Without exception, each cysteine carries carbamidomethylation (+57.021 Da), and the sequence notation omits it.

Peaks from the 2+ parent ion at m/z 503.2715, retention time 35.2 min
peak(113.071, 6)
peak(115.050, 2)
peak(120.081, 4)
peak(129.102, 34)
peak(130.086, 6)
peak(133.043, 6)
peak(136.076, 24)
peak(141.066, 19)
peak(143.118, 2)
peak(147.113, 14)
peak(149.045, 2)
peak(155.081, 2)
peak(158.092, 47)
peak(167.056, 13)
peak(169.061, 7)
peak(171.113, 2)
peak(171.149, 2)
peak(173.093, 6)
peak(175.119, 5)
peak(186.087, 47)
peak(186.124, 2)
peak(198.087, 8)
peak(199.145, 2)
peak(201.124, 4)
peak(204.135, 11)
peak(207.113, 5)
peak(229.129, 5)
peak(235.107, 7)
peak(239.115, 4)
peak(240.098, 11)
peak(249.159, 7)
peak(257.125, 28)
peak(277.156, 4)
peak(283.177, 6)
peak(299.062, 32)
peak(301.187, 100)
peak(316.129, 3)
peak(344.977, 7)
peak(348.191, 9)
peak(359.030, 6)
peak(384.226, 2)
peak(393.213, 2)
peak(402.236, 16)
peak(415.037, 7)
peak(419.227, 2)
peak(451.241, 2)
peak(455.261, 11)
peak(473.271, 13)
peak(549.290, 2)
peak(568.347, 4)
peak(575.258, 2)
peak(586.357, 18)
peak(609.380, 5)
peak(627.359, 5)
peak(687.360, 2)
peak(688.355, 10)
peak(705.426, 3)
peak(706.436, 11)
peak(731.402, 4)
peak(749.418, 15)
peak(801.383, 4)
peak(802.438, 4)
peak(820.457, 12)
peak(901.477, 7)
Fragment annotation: {"y1 +K": 147.113, "y2 +G": 204.135, "y3 +P": 301.187, "y4 +T": 402.236, "y5 +A": 473.271, "y6 +I": 586.357, "y7 +Y": 749.418, "y8 +A": 820.457, "b2 +NA": 186.087, "b3 +A": 257.125, "y1-H2O": 129.102, "y1-NH3": 130.086, "y2-H2O": 186.124, "y3-H2O": 283.177, "y4-H2O": 384.226, "y5-H2O": 455.261, "y6-H2O": 568.347, "y7-H2O": 731.402, "y8-H2O": 802.438, "b2-NH3": 169.061, "b3-H2O": 239.115, "b3-NH3": 240.098, "a2": 158.092, "a3": 229.129, "PG internal": 155.081, "AT internal": 173.093, "AY-CO internal": 207.113, "AY internal": 235.107, "YI-CO internal": 249.159, "YI internal": 277.156, "AYI internal": 348.191, "AAYI internal": 419.227, "imm(Y)": 136.076}
Best candidate: NAAYIATPGK
Probability correct: 99%
Modifications: none; Elemental formula: C45H72N12O14; Monoisotopic mass: 1004.5291 Da; Cleavages seen: 8 of 9; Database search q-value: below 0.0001; Protein: Fructose-bisphosphate aldolase (A0A3Q7ILY0); Order taken from the database: N1-A2

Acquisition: The biological material was derived from Solanum lycopersicum. Conditions of this sample: strain: Micro-Tom; material: stamens from 10 mm floral buds. Proteolytic enzyme: trypsin. Instrument | Q Exactive.